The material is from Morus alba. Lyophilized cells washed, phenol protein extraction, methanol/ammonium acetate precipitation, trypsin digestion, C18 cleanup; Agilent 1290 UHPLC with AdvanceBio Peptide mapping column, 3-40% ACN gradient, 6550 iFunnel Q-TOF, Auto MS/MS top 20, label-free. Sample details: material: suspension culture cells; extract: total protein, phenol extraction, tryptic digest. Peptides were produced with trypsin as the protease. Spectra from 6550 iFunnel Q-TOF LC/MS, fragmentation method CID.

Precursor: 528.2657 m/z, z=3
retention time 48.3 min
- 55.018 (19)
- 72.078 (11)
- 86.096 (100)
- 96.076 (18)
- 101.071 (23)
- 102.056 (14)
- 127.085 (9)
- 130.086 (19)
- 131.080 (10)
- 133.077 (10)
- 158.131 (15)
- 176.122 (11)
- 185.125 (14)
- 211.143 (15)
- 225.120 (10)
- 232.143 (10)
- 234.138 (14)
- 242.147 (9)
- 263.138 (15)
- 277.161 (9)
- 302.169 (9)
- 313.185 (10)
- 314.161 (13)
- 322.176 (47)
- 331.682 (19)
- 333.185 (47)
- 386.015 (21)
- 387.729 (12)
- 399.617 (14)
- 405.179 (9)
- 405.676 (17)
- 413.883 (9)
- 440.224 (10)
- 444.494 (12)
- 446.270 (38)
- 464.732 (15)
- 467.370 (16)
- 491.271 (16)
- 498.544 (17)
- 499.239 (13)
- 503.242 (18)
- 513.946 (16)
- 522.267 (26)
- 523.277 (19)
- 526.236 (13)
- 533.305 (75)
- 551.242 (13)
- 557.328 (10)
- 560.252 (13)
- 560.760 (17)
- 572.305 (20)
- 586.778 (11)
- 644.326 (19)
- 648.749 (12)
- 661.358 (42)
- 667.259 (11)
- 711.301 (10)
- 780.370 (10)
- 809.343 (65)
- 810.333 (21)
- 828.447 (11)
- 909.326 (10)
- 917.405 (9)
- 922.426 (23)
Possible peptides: {"EEEHAAAALQSLTGR": "near certain, 99%"}
Monoisotopic mass: 1581.7747 Da | Mass error: +0.4 ppm | Share of listed intensity explained: 51% | Cleavages seen: 7 of 14 | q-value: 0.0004 | Protein match: Splicing factor U2af small subunit B (L484_003564, W9R317) | Protein positions: 119-133 | Measured neutral mass: 1581.775 Da
Matched peaks: 232.143 = y2, 333.185 = y3, 446.270 = y4, 533.305 = y5, 661.358 = y6, 387.729 = y7(2+), 667.259 = b6, 809.343 = b8, 405.179 = b8(2+), 922.426 = b9, 644.326 = y6-NH3, 322.176 = y6-H2O(2+), 828.447 = y8-NH3, 560.252 = b11-H2O(2+), 560.760 = b11-NH3(2+), 102.056 = a1, 522.267 = precursor-H2O(3+), 302.169 = internal-SLT, 313.185 = internal-ALQ, 86.096 = immonium L/I, 101.071 = immonium Q